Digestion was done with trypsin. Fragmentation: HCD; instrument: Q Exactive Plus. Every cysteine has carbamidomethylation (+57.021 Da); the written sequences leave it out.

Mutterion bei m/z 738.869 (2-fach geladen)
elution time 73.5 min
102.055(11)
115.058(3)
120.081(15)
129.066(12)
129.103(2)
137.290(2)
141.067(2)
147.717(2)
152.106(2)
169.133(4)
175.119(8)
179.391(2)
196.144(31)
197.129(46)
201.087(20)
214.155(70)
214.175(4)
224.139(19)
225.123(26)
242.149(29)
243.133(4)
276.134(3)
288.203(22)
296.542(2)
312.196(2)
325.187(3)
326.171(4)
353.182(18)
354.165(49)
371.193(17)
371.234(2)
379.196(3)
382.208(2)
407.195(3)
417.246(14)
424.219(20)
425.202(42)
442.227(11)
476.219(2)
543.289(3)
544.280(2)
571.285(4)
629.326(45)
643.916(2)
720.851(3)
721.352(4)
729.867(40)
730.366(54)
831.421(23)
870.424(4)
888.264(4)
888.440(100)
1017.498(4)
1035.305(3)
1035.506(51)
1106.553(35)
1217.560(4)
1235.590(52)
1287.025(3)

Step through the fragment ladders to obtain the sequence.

Precursor at m/z 738.869 and 2+, hence neutral mass 1475.723 Da.

Stepping through the y ions from the C-terminus, beginning from water plus a proton (19.018):
y1 175.119: +156.101 = R
y2 288.203: +113.084 = L/I
y3 417.246: +129.043 = E
y5 629.326: +212.080 = a gap that fits D + P (order open)
y6 730.366: +101.040 = T
y7 831.421: +101.055 = T
y8 888.440: +57.019 = G
y9 1035.506: +147.066 = F
y10 1106.553: +71.047 = A
y11 1235.590: +129.037 = E
Remaining mass between the last y ion and MH+: 241.14 = a gap that fits L/I + Q (order open)

b ions, from the N-terminus, starting at a proton (1.007):
b2 242.149: +241.142 = a gap that fits L/I + Q (order open)
b3 371.193: +129.044 = E
b4 442.227: +71.034 = A

Sequence with mass gaps: <241.142>EAFGTT<212.080>ELR. L is written for L/I.

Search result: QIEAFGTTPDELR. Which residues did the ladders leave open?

241.142 = QI (calculated 241.143)
212.080 = PD (calculated 212.080)
Peptide mass: 1475.726 Da (calculated).

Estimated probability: 0.99
Interpreted peaks: 102.055 is E immonium, 120.081 is F immonium, 175.119 is y1, 201.087 is int. EA, 214.155 is a2, 224.139 is b2-18, 225.123 is b2-17, 242.149 is b2, 243.133 is int. IE, 276.134 is int. AFG, 288.203 is y2, 353.182 is b3-18, 354.165 is b3-17, 371.193 is b3, 407.195 is int. FGTT, 417.246 is y3, 424.219 is b4-18, 425.202 is b4-17, 442.227 is b4, 571.285 is b5-18, 629.326 is y5, 729.867 is precursor-18^2, 730.366 is y6, 831.421 is y7, 870.424 is y8-18, 888.440 is y8, 1017.498 is y9-18, 1035.506 is y9, 1106.553 is y10, 1235.590 is y11